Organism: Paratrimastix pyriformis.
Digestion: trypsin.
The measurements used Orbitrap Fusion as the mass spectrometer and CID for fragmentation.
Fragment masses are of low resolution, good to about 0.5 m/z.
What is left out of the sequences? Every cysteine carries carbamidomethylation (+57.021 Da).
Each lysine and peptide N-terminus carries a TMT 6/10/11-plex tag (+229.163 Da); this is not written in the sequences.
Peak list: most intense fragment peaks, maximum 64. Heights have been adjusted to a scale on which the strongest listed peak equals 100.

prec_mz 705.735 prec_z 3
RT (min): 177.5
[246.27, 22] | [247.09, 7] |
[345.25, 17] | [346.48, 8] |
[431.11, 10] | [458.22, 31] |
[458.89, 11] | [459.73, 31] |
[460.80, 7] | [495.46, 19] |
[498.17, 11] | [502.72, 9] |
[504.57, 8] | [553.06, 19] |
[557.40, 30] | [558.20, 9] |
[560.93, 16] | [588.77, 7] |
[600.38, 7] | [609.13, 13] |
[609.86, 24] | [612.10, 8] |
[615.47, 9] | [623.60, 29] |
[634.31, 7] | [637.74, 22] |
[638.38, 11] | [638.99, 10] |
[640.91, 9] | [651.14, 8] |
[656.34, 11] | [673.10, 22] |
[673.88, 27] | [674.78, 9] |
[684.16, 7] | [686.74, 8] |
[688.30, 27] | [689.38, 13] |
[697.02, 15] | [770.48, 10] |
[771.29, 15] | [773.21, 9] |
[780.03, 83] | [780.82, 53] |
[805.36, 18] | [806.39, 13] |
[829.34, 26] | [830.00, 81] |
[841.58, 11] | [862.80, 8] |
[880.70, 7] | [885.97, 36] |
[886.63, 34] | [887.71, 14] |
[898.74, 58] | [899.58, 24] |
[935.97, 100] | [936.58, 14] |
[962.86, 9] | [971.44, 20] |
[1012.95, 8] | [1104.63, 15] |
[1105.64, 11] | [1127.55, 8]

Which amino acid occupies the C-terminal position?
Arginine (R)

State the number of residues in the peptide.
It contains 18 residues.

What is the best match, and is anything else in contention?
1. EMALMLADLGANVVLVAR (very strong)

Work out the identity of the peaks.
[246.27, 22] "y(2)" | [247.09, 7] "n/a" |
[345.25, 17] "y(3)" | [346.48, 8] "n/a" |
[431.11, 10] "n/a" | [458.22, 31] "y(4)" |
[458.89, 11] "n/a" | [459.73, 31] "b(6)^2+" |
[460.80, 7] "n/a" | [495.46, 19] "n/a" |
[498.17, 11] "n/a" | [502.72, 9] "n/a" |
[504.57, 8] "n/a" | [553.06, 19] "n/a" |
[557.40, 30] "y(5)" | [558.20, 9] "y(5) isotope" |
[560.93, 16] "n/a" | [588.77, 7] "n/a" |
[600.38, 7] "b(9)-H2O^2+" | [609.13, 13] "n/a" |
[609.86, 24] "n/a" | [612.10, 8] "n/a" |
[615.47, 9] "n/a" | [623.60, 29] "n/a" |
[634.31, 7] "n/a" | [637.74, 22] "b(10)^2+" |
[638.38, 11] "n/a" | [638.99, 10] "n/a" |
[640.91, 9] "n/a" | [651.14, 8] "n/a" |
[656.34, 11] "y(6) or b(4)-H2O" | [673.10, 22] "n/a" |
[673.88, 27] "n/a" | [674.78, 9] "n/a" |
[684.16, 7] "n/a" | [686.74, 8] "n/a" |
[688.30, 27] "n/a" | [689.38, 13] "n/a" |
[697.02, 15] "n/a" | [770.48, 10] "y(7)" |
[771.29, 15] "n/a" | [773.21, 9] "n/a" |
[780.03, 83] "b(13)^2+" | [780.82, 53] "n/a" |
[805.36, 18] "b(5)" | [806.39, 13] "n/a" |
[829.34, 26] "b(14)^2+" | [830.00, 81] "n/a" |
[841.58, 11] "y(8)" | [862.80, 8] "n/a" |
[880.70, 7] "n/a" | [885.97, 36] "b(15)^2+" |
[886.63, 34] "n/a" | [887.71, 14] "n/a" |
[898.74, 58] "y(9)" | [899.58, 24] "y(9) isotope" |
[935.97, 100] "b(16)^2+" | [936.58, 14] "n/a" |
[962.86, 9] "n/a" | [971.44, 20] "b(7)-H2O or b(17)^2+" |
[1012.95, 8] "n/a" | [1104.63, 15] "b(8)" |
[1105.64, 11] "b(8) isotope" | [1127.55, 8] "n/a"